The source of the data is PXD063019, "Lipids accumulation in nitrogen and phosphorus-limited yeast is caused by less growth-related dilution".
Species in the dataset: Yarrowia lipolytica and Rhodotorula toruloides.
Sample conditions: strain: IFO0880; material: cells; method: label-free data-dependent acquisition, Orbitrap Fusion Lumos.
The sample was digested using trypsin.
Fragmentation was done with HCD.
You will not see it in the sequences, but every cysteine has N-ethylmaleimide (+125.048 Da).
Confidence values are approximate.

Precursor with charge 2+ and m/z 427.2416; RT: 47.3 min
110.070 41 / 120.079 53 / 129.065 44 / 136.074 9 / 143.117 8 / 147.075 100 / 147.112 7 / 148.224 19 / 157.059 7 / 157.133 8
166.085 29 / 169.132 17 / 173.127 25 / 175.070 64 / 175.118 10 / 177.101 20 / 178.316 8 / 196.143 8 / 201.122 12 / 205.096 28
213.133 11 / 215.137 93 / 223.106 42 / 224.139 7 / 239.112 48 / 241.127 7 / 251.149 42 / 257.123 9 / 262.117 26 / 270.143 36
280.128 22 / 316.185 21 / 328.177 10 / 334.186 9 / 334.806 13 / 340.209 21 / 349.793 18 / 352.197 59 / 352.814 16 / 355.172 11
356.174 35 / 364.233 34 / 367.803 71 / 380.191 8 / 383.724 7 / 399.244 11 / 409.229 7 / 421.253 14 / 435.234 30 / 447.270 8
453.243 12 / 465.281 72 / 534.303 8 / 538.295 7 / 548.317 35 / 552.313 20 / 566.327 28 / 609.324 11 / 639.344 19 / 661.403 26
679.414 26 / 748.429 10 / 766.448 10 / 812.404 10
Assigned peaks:
* 215.14 = b2
* 465.28 = y4
* 352.20 = y3
* 110.07 = immonium H
* 435.23 = internal SLHP
* 552.31 = y5
* 639.34 = b6
* 334.19 = y3-H2O
* 447.27 = y4-H2O
* 534.30 = y5-H2O
Candidates, best first:
1) ITSSLHPV [98%]
PTMs: none; Precursor mass error: -2.2 ppm; Matched intensity: 23%; Termini: one end was not made by the enzyme; Order not shown by the fragments: I1-T2, P7-V8